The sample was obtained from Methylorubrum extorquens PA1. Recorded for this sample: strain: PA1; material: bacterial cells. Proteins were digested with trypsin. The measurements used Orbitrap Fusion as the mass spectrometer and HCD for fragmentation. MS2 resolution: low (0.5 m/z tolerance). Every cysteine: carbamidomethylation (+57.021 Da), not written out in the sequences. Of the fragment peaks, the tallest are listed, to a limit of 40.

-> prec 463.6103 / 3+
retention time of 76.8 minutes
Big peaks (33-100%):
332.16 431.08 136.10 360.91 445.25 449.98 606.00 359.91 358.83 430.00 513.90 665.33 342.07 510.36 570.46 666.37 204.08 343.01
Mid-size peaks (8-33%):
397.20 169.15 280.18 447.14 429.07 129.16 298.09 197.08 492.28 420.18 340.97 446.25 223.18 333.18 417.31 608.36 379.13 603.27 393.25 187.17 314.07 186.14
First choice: IPVTVLTGYLGAGK (very likely)
Modifications: none | Calculated mass: 1387.8075 Da | Precursor error: +1.1 ppm | Explained intensity: 34% | Neutral mass: 1387.809 Da
Assigned peaks: 332.16 = y4, 136.10 = imm. Y, 445.25 = y5, 665.33 = y7, 510.36 = b5, 204.08 = y2, 492.28 = b5-H2O, 446.25 = y5 M+1, 223.18 = y5++, 608.36 = y6, 393.25 = b4-H2O, 314.07 = y4-H2O, 186.14 = y2-H2O